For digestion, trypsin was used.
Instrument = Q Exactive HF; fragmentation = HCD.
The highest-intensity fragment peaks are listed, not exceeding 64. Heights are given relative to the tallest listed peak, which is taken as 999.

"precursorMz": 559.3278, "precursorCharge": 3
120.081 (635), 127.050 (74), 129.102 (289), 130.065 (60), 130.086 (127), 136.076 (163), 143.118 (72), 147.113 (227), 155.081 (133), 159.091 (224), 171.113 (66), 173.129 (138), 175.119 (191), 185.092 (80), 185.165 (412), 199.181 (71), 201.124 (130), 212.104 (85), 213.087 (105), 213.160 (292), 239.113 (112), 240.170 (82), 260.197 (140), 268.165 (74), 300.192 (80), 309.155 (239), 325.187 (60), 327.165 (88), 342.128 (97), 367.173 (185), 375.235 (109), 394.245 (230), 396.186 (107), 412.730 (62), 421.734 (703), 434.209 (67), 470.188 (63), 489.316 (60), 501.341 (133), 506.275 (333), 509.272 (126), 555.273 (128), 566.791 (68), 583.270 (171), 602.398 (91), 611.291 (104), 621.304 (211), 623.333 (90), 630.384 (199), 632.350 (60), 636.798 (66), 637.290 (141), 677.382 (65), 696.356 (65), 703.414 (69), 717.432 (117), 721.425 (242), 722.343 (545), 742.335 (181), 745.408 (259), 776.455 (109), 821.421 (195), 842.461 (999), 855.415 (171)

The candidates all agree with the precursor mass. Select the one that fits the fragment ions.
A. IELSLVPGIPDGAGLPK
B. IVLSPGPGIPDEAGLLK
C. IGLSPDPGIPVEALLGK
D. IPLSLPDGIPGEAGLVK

It is B, IVLSPGPGIPDEAGLLK.

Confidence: 95%
What each peak is: 129.102 y(1)-H2O; 130.086 y(1)-NH3; 147.113 y(1); 185.165 a(2); 212.104 int(GPG); 213.160 b(2); 260.197 y(2); 268.165 int(PGI); 300.192 int(VLS); 309.155 int(PGPG); 325.187 int(GPGI); 342.128 int(PDE); 412.730 y(8)-H2O(2+); 421.734 y(8)(2+); 470.188 int(PDEAG); 501.341 y(5); 583.270 int(PDEAGL); 630.384 y(6); 632.350 y(13)(2+); 703.414 b(8)-H2O; 721.425 b(8); 745.408 y(7); 842.461 y(8)
Likely co-fragmented peptide: THQPFMLVTDMSLR, charge 3, m/z 559.28; its peaks: 175.119 y(1); 239.113 b(2); 367.173 b(3); 375.235 y(3); 506.275 y(4); 611.291 b(5); 621.304 y(5); 742.335 b(6); 821.421 y(7); 855.415 b(7)